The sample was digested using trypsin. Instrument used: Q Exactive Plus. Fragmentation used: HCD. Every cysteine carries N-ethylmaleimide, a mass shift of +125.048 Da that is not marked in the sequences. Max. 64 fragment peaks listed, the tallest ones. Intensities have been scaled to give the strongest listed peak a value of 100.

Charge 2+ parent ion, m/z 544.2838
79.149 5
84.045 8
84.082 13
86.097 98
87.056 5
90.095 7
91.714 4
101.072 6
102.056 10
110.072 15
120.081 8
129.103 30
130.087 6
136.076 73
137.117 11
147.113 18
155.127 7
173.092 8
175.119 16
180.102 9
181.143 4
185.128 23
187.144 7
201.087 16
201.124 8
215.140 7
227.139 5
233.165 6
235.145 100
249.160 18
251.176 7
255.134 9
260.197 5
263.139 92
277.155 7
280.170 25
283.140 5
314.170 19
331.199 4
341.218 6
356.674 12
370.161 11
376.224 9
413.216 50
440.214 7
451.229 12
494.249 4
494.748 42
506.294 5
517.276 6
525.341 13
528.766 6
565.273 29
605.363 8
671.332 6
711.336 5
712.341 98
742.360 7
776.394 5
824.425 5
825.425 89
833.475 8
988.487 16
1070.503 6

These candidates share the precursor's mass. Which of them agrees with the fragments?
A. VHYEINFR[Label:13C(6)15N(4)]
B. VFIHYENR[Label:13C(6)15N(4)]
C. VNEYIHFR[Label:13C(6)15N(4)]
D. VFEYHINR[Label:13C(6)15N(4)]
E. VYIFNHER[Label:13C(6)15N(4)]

E, peptide VYIFNHER[Label:13C(6)15N(4)]. Matching b and y ions: 4 for A, 3 for B, 3 for C, 3 for D and 13 for E.

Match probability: 0.99
Matched peaks: 84.045 immonium E-18, 86.097 immonium L/I, 87.056 immonium N, 102.056 immonium E, 110.072 immonium H, 120.081 immonium F, 136.076 immonium Y, 185.128 y1, 235.145 a2, 249.160 YI-28 internal, 263.139 b2, 277.155 YI internal, 283.140 y4^2, 314.170 y2, 356.674 y5^2, 376.224 b3, 413.216 y6^2, 451.229 y3, 494.748 y7^2, 565.273 y4, 712.341 y5, 825.425 y6, 988.487 y7